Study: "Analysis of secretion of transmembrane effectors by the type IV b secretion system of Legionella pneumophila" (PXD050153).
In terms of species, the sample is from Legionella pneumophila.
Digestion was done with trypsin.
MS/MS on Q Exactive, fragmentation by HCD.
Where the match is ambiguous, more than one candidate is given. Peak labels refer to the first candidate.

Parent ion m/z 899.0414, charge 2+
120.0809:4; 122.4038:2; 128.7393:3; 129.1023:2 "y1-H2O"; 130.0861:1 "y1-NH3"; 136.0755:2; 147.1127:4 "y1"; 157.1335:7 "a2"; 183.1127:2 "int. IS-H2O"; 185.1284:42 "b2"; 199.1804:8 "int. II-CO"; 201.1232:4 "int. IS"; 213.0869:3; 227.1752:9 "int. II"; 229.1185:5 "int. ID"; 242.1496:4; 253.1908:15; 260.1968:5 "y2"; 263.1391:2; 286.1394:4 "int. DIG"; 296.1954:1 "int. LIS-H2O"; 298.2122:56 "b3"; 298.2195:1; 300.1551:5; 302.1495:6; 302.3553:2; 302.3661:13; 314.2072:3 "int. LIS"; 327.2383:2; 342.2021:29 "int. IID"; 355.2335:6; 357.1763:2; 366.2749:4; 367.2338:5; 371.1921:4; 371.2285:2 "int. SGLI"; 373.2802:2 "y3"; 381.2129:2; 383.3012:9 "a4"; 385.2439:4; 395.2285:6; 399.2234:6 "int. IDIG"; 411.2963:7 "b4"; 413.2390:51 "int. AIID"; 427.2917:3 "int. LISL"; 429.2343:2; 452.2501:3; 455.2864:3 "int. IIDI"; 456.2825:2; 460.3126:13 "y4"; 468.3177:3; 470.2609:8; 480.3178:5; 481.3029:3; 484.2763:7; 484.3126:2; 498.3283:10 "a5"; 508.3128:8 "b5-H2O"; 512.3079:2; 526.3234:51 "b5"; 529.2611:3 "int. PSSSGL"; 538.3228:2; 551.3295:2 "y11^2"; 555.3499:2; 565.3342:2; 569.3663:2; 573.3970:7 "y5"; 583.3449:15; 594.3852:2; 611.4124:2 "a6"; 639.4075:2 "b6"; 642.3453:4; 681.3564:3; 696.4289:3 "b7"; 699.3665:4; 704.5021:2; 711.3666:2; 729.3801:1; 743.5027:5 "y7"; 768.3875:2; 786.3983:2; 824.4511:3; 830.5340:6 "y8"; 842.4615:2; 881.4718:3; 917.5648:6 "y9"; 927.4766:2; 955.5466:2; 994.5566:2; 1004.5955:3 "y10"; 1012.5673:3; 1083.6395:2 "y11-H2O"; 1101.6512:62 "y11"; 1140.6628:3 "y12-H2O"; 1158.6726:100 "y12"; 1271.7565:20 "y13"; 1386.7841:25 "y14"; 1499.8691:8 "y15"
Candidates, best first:
1) IAIIDIGPSSSGLISLLK (99%)
Monoisotopic mass: 1796.0659 Da
Intensity explained: 76%
Bonds covered: 15 of 17
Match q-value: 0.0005
Residues whose order the peaks leave open: I1-A2, G12-L13